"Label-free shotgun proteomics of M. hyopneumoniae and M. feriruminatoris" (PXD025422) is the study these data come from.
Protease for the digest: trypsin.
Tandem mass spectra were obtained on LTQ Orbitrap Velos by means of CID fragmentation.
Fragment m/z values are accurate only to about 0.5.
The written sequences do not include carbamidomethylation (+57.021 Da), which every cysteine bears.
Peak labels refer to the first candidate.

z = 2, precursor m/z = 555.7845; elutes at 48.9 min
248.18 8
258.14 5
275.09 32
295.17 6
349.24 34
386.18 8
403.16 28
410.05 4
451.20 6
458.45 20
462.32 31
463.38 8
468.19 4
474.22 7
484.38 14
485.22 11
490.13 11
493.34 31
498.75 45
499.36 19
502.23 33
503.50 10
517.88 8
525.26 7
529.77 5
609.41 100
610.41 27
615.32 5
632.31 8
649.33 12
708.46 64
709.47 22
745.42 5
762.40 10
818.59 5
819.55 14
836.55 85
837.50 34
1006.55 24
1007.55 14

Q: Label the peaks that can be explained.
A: 248.18 = y2 | 258.14 = b2-17 | 275.09 = b2 | 349.24 = y3 | 386.18 = b3-17 | 403.16 = b3 | 462.32 = y4 | 463.38 = y4+i | 474.22 = a4 | 498.75 = y8^2 | 502.23 = b4 | 609.41 = y5 | 610.41 = y5+i | 632.31 = b5-17 | 649.33 = b5 | 708.46 = y6 | 709.47 = y6+i | 745.42 = b6-17 | 762.40 = b6 | 818.59 = y7-18 | 819.55 = y7-17 | 836.55 = y7 | 837.50 = y7+i

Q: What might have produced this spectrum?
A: NCQVFLTTK (confidence 99%)

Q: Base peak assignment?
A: m/z 609.41: y5, the last 5 residues (FLTTK), charge 1+.

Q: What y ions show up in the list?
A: y2, y3, y4, y5, y6, y7 and y8.

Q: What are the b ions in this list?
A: b2, b3, b4, b5 and b6.